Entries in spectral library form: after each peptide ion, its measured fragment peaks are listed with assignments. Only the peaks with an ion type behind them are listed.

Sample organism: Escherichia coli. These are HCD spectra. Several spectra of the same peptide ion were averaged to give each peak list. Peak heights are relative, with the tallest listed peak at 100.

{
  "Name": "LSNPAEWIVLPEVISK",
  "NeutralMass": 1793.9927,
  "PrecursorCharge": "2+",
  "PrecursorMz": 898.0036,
  "data": [[129.103, 26, "y1-H2O"], [147.113, 12, "y1"], [159.092, 16, "imm(W)"], [201.124, 13, "b2"], [234.145, 17, "y2"], [283.141, 13, "NPA internal"], [297.156, 8, "b3-H2O"], [298.141, 40, "b3-NH3"], [315.167, 10, "b3"], [326.172, 37, "PEV internal"], [347.229, 17, "y3"], [399.241, 8, "WIV internal"], [429.212, 7, "EWI internal"], [446.299, 11, "y4"], [484.218, 23, "PAEW internal"], [597.303, 15, "PAEWI internal"], [672.394, 100, "y6"], [696.373, 13, "PAEWIV internal"], [785.479, 39, "y7"], [798.379, 9, "b7"], [884.548, 42, "y8"], [997.634, 29, "y9"], [1183.716, 25, "y10"]]
}
ID confidence: 99%